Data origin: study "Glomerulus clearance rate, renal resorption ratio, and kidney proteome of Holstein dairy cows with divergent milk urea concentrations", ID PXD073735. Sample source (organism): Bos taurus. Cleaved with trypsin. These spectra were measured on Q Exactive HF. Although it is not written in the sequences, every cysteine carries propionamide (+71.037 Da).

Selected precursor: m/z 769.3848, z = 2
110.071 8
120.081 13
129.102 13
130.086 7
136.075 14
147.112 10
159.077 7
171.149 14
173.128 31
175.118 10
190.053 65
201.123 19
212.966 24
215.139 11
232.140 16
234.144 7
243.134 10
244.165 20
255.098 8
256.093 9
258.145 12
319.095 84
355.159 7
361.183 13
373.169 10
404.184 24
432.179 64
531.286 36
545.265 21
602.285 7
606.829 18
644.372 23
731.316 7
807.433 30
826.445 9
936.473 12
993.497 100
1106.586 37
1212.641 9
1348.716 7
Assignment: [Acetyl]-M[Oxidation]ELLGEYIGLEGR
Confidence: 0.99
Precursor error: +3.7 ppm
Intensity explained: 71%
Bonds covered: 11 of 12
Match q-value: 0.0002
Protein match: EKC/KEOPS complex subunit GON7 (GON7, P0C8B3)
Location: 1-13
Observed mass: 1536.755 Da
Order not fixed by the main ion series: G9-L10
Fragment annotation: y1 175.118, y2 232.140, y3 361.183, y5 531.286, y6 644.372, y7 807.433, y8 936.473, y9 993.497, y10 1106.586, y12 1348.716, b1 190.053, b2 319.095, b3 432.179, b4 545.265, b5 602.285, b6 731.316, b2-CH4SO 255.098, a3 404.184, internal EL-CO 215.139, internal EL 243.134, Imm-Y 136.075